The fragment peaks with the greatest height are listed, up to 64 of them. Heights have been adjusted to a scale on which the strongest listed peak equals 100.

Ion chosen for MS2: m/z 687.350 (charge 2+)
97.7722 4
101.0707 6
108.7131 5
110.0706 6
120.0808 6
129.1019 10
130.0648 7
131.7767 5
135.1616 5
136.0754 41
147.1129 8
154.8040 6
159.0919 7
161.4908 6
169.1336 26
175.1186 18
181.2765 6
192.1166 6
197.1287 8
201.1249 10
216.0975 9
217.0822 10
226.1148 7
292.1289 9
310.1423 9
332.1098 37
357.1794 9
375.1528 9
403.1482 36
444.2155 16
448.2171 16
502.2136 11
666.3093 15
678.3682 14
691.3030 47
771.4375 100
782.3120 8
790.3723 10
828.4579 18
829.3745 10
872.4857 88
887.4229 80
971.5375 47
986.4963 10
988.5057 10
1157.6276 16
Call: TDDAVTPSLLEGR
Match probability: 0.99
Modified residues: none | Theoretical neutral mass: 1372.6834 Da | Explained intensity: 45% | Backbone bonds with an ion: 6 of 12 | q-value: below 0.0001 | Source protein: Bacterial alpha-2-macroglobulin MG10 domain-containing protein (TGME49_288000, S8EWM8) | Residues: 2832-2844 | Protein's organism: Toxoplasma gondii | Measured neutral mass: 1372.685 Da | Order not fixed by the main ion series: T1-D2, P7-G12
Matched peaks: 175.1186 is y1 | 771.4375 is y7 | 872.4857 is y8 | 971.5375 is y9 | 1157.6276 is y11 | 217.0822 is b2 | 332.1098 is b3 | 403.1482 is b4 | 502.2136 is b5 | 375.1528 is a4 | 201.1249 is int VT

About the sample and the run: Species of origin: Toxoplasma gondii ME49. Recorded for this sample: strain: ME49; extract: in-gel tryptic digest. Proteins were proteolysed with trypsin. Measured on Orbitrap Eclipse.